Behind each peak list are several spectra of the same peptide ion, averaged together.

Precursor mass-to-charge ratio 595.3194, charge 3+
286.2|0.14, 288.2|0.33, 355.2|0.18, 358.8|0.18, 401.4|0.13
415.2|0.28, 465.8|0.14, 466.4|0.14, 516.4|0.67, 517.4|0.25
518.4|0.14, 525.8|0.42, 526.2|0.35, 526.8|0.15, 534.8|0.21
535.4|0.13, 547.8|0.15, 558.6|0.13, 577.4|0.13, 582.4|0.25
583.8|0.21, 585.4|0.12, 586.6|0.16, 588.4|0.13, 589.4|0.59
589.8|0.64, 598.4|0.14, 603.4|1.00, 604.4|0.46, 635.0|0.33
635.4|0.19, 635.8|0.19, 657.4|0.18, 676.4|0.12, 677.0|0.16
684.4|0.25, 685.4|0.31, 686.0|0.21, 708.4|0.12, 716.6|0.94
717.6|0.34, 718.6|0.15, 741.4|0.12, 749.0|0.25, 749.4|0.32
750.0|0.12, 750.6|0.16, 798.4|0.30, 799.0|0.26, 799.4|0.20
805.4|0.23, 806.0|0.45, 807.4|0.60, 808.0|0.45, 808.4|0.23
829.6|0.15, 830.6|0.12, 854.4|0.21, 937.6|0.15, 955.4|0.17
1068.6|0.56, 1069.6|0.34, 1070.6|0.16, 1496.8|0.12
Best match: GIDEGPDGLTLISDIIR
Est. probability: 99%
Other possibilities: none found
Matched intensity: 59% | Backbone bonds with an ion: 13 of 16
Fragment ions: b3 286.2, y2 288.2, y6²⁺ 358.8, y3 401.4, b4 415.2, y8²⁺ 465.8, y4 516.4, y4 13C 517.4, b11-H2O²⁺ 525.8, b11²⁺ 534.8, b12-H2O²⁺ 582.4, y5-H2O 585.4, p-H2O³⁺ 589.4, y5 603.4, y5 13C 604.4, b13²⁺ 635.0, b7 684.4, y13²⁺ 685.4, y6 716.6, y6 13C 717.6, b8 741.4, b15²⁺ 749.0, b16²⁺ 805.4, y15²⁺ 807.4, y7 829.6, b9 854.4, b10 955.4, b11 1068.6, b11 13C 1069.6, b15 1496.8

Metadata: Origin (species): Danio rerio. Fragmentation technique: CID. Expect fragment mass errors of up to 0.5 m/z.